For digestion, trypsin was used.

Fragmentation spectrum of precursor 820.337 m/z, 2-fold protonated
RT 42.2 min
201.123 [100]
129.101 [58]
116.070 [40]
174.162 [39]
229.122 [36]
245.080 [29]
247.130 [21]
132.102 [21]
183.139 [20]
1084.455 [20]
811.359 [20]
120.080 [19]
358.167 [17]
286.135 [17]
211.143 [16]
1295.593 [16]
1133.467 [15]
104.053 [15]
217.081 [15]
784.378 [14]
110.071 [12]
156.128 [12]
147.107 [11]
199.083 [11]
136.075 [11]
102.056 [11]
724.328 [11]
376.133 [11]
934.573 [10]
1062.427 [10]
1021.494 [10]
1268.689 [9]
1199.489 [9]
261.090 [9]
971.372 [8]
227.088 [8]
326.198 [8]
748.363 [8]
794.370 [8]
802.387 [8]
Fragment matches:
y1 +I	132.102
y2 +D	247.130
b2 +DI	229.122
b3 +G	286.135
b10	1062.427
b11 +A	1133.467
y3-H2O	358.167
a2	201.123
E immonium	102.056
M immonium	104.053
Top hit: DIGSESTEDQAMEDI
Estimated confidence: probable
Monoisotopic mass: 1638.6567 Da; Cleavages seen: 6 of 14; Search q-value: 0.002; Precursor neutral mass: 1638.659 Da; Peptide ends: one end was not made by the enzyme; Residues the ladder does not order: D1-I2, S4-Q10, M12-E13